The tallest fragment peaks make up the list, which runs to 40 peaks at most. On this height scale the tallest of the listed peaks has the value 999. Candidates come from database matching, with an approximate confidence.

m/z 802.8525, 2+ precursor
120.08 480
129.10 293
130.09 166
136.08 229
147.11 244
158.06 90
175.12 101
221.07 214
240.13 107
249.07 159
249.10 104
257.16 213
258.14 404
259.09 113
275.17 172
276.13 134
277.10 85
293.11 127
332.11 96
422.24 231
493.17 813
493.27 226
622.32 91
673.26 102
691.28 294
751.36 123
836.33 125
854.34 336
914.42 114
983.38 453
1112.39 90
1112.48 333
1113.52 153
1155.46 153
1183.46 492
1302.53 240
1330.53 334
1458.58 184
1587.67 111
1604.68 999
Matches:
1. M(+15.99)FT(-18.01)DPTYEEAFQK, probability 0.30
2. M(+15.99)FTD(-18.01)PTYEEAFQK, probability 0.30
3. M(+15.99)FTDPT(-18.01)YEEAFQK, probability 0.10
4. anything else, probability 0.30
Precursor neutral mass: 1603.690 Da
Identified fragments for the leading candidate: y1 147.11; y2 275.17; y3 422.24; y4 493.27; y5 622.32; y6 751.36; y7 914.42; b4 493.17; b6 691.28; b7 854.34; b8 983.38; b10 1183.46; b11 1330.53; b12 1458.58; y1-18 129.10; y1-17 130.09; y2-18 257.16; y2-17 258.14; b2-18 277.10; b6-18 673.26; b7-18 836.33; a10 1155.46; a11 1302.53; parent 1604.68; internal-EE 259.09; internal-FQ 276.13; internal-YE 293.11; imm(Y) 136.08

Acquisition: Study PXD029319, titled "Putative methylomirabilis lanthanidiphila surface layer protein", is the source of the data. Sample organism: Candidatus Methylomirabilis lanthanidiphila. The study asks what gives Methylomirabilis lanthanidiphila its polygonal cell shape and identifies its surface layer (S-layer) protein. S-layer patches were enriched from an anaerobic methane-oxidizing bioreactor enrichment culture by SDS boiling and ultracentrifugation, then digested in solution and analysed by shotgun proteomics, including a check for glycosylation. Recorded for this sample: material: enriched S-layer patches from bioreactor enrichment culture; medium: nitrite mineral medium with methane; extract: S-layer enrichment (SDS boiling, ultracentrifugation). Cleaved with trypsin. Tandem mass spectra were obtained on Q Exactive.